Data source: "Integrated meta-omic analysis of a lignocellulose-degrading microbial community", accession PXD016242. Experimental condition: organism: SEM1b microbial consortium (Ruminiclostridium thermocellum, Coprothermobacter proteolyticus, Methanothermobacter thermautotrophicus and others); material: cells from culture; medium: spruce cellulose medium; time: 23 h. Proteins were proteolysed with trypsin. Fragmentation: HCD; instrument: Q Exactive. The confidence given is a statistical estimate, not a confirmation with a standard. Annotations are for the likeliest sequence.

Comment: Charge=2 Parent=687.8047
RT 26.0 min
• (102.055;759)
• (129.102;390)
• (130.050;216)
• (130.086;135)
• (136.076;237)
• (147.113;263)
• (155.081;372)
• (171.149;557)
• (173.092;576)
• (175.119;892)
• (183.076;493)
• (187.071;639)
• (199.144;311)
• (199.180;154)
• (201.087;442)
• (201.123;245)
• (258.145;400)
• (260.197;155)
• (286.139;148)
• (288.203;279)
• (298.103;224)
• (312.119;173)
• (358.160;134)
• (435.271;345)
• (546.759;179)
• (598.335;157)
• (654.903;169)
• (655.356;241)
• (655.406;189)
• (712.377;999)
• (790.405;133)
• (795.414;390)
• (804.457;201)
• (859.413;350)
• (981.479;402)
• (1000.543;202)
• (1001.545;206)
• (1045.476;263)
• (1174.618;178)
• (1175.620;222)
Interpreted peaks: 175.119 y1; 288.203 y2; 435.271 y3; 598.335 y4; 655.356 y5; 712.377 y6; 859.413 y7; 1045.476 y9; 201.087 b2; 795.414 y7-64; 981.479 y9-64; 183.076 b2-18; 312.119 b3-18; 102.055 a1; 173.092 a2; 187.071 internal EG; 136.076 immonium Y
Potential peptides: {"EAEGEM[+15.9949]GGYFIR": "almost certain, 99%"}
Share of listed intensity explained: 59%
Backbone bonds with an ion: 9 of 11
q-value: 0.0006
Precursor neutral mass: 1373.595 Da
Order taken from the database: E1-A2, G4-E5